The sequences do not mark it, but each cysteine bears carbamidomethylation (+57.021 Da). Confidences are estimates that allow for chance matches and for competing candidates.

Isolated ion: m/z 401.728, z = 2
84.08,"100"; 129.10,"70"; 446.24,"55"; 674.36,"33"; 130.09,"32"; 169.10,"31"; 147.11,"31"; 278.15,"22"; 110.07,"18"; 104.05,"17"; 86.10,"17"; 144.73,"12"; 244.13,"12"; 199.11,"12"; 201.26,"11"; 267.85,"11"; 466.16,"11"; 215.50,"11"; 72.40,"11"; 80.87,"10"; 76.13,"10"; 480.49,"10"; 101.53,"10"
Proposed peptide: KDIPAMK
Est. probability: 0.99
Modified residues: none
Chemical formula: C35H63N9O10S
Monoisotopic mass: 801.4419 Da
Bonds covered: 5 of 6
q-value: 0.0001
Fragment annotation:
84.08,"100" <immonium K-NH3>; 129.10,"70" <y1-H2O>; 446.24,"55" <y4>; 674.36,"33" <y6>; 130.09,"32" <y1-NH3>; 169.10,"31" <unknown>; 147.11,"31" <y1>; 278.15,"22" <y2>; 110.07,"18" <unknown>; 104.05,"17" <immonium M>; 86.10,"17" <immonium L/I>; 144.73,"12" <unknown>; 244.13,"12" <b2>; 199.11,"12" <unknown>; 201.26,"11" <unknown>; 267.85,"11" <unknown>; 466.16,"11" <unknown>; 215.50,"11" <unknown>; 72.40,"11" <unknown>; 80.87,"10" <unknown>; 76.13,"10" <unknown>; 480.49,"10" <unknown>; 101.53,"10" <unknown>

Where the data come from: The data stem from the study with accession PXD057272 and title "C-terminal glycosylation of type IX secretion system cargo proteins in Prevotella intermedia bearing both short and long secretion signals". Species of origin: Prevotella intermedia ATCC 25611 = DSM 20706. The enzyme used for digestion was trypsin. The data come from Orbitrap Fusion Lumos.